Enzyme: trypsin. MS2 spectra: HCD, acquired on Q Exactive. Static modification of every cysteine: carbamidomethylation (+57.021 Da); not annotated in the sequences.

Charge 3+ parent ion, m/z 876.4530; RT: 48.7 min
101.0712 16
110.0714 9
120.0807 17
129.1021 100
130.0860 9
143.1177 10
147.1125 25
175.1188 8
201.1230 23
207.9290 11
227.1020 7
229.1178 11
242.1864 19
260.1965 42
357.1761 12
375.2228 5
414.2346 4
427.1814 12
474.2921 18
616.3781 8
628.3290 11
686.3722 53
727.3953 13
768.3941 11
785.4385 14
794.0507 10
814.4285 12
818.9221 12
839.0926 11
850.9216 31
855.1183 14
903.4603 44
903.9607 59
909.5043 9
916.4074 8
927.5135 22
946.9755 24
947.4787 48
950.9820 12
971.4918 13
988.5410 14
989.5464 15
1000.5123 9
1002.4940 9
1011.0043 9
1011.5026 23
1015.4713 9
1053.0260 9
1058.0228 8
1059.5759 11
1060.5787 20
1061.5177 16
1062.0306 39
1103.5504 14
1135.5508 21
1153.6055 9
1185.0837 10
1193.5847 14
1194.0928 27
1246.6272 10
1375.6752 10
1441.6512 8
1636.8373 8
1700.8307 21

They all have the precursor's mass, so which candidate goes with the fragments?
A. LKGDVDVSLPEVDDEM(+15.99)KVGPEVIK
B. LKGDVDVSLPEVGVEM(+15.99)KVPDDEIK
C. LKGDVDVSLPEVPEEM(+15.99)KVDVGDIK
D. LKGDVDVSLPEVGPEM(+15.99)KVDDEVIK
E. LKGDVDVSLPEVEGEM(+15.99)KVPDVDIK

Final answer: E, LKGDVDVSLPEVEGEM(+15.99)KVPDVDIK. Series b and y, matched ions: 16 for A, 16 for B, 17 for C, 17 for D and 23 for E.

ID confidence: very high
Fragment matches:
mz,ion
129.1021,y1-H2O
686.3722,y6
260.1965,y2
850.9216,y15²⁺
1194.0928,y22²⁺+i
147.1125,y1
1011.5026,b19-NH3²⁺
927.5135,b9
1700.8307,y15
1060.5787,y9
242.1864,b2
474.2921,y4
1193.5847,y22²⁺
855.1183,prec-CH4SO³⁺
785.4385,y7
727.3953,b7
971.4918,b18²⁺
950.9820,y17²⁺
427.1814,internal PDVD
814.4285,b8
818.9221,y15-CH4SO²⁺
628.3290,b6
1375.6752,y12
1246.6272,y11
1185.0837,y22-NH3²⁺
1153.6055,b11
130.0860,y1-NH3
909.5043,b9-H2O
1011.0043,b19-H2O²⁺
1000.5123,y18²⁺
1058.0228,y19²⁺
1636.8373,y15-CH4SO
375.2228,y3
414.2346,b4